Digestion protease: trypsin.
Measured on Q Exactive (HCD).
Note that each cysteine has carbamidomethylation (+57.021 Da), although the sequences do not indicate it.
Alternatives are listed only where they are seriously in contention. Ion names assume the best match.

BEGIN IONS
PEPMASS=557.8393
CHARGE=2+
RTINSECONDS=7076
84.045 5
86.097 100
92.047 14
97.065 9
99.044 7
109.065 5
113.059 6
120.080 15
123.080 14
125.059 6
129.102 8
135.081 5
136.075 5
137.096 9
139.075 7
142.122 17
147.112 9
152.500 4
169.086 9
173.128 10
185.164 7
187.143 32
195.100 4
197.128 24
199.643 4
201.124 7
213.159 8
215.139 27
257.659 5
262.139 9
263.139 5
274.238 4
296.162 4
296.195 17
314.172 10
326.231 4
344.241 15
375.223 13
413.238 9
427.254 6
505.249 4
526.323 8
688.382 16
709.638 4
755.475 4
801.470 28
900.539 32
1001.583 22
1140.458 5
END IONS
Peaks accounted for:
- y1 +K, 147.112
- y2 +D, 262.139
- y3 +L, 375.223
- y6 +EAL, 688.382
- y7 +L, 801.470
- y8 +V, 900.539
- y9 +T, 1001.583
- b2 +IT, 215.139
- y1-H2O, 129.102
- b2-H2O, 197.128
- b3-H2O, 296.195
- a2, 187.143
- internal TV-CO, 173.128
- internal VL-CO, 185.164
- internal TV, 201.124
- internal VL, 213.159
- internal LEA-H2O, 296.162
- internal LEA, 314.172
- internal VLEA, 413.238
- internal LEAL, 427.254
- immonium E-H2O, 84.045
- immonium L/I, 86.097
Suggested sequence: ITVLEALLDK
P(correct): 99%
Modifications: none | Monoisotopic mass: 1113.6645 Da | Intensity explained: 67% | Bond coverage: 7 of 9 | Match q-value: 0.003 | Observed mass: 1113.664 Da | Stretches of unproven order: E5-L7